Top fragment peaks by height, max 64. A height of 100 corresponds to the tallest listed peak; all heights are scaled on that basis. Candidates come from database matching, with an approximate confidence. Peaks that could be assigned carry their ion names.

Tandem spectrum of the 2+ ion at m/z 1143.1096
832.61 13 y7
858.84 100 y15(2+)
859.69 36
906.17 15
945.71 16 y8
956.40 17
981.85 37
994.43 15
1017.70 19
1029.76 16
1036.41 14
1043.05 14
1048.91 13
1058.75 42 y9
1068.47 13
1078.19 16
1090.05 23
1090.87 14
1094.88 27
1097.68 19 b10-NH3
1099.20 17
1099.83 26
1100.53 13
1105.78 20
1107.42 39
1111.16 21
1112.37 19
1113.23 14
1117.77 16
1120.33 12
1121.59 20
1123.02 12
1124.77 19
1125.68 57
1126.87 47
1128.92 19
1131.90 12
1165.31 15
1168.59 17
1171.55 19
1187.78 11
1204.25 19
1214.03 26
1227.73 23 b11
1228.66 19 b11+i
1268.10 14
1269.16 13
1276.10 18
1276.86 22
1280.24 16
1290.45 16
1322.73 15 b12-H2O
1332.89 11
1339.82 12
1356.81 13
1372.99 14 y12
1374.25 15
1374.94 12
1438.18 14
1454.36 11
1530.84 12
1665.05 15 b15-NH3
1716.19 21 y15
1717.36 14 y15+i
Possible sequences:
- (+42.01)-GELLDPFVSNILLLDDEGKR: weak, 55%
- VKVARMFPEAVWNGSVPEIR: very weak, 5%
The evidence is split between these peptides.
Neutral mass: 2284.205 Da

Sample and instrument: Species of origin: Selaginella moellendorffii. The sample: run type: fraction series; material: green tissue; extract: native protein extract, size exclusion chromatography; fraction: SEC fraction 06. Cleaved with trypsin. MS/MS acquired on Orbitrap Fusion Lumos. Low-resolution MS/MS; allow 0.5 m/z on fragment masses.